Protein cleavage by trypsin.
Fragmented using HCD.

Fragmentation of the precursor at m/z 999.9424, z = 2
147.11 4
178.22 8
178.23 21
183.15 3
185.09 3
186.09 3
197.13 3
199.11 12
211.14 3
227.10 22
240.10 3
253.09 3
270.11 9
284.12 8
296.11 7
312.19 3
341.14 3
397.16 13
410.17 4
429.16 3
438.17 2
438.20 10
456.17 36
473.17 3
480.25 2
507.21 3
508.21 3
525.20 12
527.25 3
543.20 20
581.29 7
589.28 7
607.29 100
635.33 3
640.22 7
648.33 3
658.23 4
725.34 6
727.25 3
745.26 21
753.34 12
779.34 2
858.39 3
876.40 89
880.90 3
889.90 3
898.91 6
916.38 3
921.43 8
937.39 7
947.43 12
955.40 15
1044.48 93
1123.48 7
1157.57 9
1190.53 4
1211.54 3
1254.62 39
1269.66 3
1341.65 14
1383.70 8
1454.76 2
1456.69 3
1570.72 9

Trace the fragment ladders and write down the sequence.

For precursor m/z 999.9424 and charge 2+: neutral mass 1997.870 Da.

y ions in order from the C-terminus, measured from water plus a proton (19.018):
y1 147.11: +128.09 = K
y2 296.11: +149.00 = C(+45.99)
y3 397.16: +101.05 = T
y5 607.29: +210.13 = a gap (could be L/I + P, in either order)
y7 779.34: +172.05 = a gap (could be D + G, in either order)
y8 876.40: +97.06 = P
y9 947.43: +71.03 = A
y10 1044.48: +97.05 = P
y11 1157.57: +113.09 = L/I
y12 1254.62: +97.05 = P
y13 1341.65: +87.03 = S
y14 1456.69: +115.04 = D
y 1570.72: +114.03 = possibly N, or G + G
From the last y ion to the whole peptide (MH+): 428.16 = an unresolved gap

Beginning at a proton (1.007), read the b ions from the N-terminus:
b 429.16: +428.15 = an unresolved gap
b 543.20: +114.04 = possibly N, or G + G
b 658.23: +115.03 = D
b 745.26: +87.03 = S
b 955.40: +210.14 = a gap (could be L/I + P, in either order)
b 1123.48: +168.08 = a gap (could be A + P, in either order)

Partial sequence: [428.15 Da][114.04 Da]DSPLPAP[172.05 Da][210.13 Da]TC[+45.9877]K. Any L could be I.

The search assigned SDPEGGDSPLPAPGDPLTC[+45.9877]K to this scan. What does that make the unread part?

428.15: SDPE, 428.154 by calculation
114.04: GG, 114.043 by calculation
172.05: GD, 172.048 by calculation
210.13: PL, 210.137 by calculation
The whole peptide comes to 1997.871 Da, against 1997.870 measured.

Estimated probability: 99%
Annotation: {"y1 +K": 147.11, "y2 +C[+45.9877]": 296.11, "y3 +T": 397.16, "y5 +PL": 607.29, "y7 +GD": 779.34, "y8 +P": 876.40, "y9 +A": 947.43, "y10 +P": 1044.48, "y11 +L": 1157.57, "y12 +P": 1254.62, "y13 +S": 1341.65, "y14 +D": 1456.69, "y16 +GG": 1570.72, "y18++ +PE": 898.91, "b4": 429.16, "b6 +GG": 543.20, "b7 +D": 658.23, "b8 +S": 745.26, "b10 +PL": 955.40, "b12 +PA": 1123.48, "y5-H2O": 589.28, "y8-H2O": 858.39, "b6-H2O": 525.20, "b7-H2O": 640.22, "b8-H2O": 727.25, "b10-H2O": 937.39, "int PL-CO": 183.15, "int SP": 185.09, "int PE-CO": 199.11, "int PL": 211.14, "int PE": 227.10, "int PGD": 270.11, "int PEG": 284.12, "int PLT": 312.19, "int PEGG": 341.14, "int PAPGD": 438.20, "int PEGGD": 456.17, "int PGDPL": 480.25, "int PGDPLT": 581.29}